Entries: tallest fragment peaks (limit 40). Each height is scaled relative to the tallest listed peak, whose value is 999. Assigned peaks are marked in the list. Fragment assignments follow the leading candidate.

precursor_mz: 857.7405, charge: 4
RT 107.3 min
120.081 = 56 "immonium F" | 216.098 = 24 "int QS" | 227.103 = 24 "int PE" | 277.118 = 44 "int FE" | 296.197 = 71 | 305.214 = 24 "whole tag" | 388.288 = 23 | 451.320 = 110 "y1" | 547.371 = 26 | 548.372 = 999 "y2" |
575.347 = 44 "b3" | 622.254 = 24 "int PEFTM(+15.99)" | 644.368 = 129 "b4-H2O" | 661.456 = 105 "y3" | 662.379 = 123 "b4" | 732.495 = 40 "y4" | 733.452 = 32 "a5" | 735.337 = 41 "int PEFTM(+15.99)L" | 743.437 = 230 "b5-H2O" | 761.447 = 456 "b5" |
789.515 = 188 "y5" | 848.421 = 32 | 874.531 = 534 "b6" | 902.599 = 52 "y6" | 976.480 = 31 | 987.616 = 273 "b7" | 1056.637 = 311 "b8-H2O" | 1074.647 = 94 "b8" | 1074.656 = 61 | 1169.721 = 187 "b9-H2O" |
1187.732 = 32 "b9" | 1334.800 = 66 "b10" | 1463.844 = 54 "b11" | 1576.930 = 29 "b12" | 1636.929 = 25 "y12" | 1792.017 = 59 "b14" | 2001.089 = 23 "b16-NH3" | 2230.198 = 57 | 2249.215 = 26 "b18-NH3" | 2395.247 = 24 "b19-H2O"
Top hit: (+304.21)-AAQSVLISLFELNTPEFTM(+15.99)LLGALPK(+304.21)
Reliability: confident, 99%
Intensity explained: 94%; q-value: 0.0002; Species: Rattus norvegicus; Neutral mass: 3426.933 Da; Stretches of unproven order: A1-Q3, N13-T14, P15-L20

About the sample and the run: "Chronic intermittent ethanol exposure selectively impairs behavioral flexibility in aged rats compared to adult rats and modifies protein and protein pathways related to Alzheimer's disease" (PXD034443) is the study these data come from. The sample was prepared from Rattus norvegicus. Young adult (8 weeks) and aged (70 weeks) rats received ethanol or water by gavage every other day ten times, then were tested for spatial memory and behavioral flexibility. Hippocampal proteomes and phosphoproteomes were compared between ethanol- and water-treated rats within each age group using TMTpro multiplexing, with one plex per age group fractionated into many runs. Conditions of this sample: material: hippocampus; time: young adult (8 weeks old at start); tmt mix: ethanol gavage and water gavage rats; fraction: 23. The protease used was trypsin. The peptides were measured on Q Exactive HF.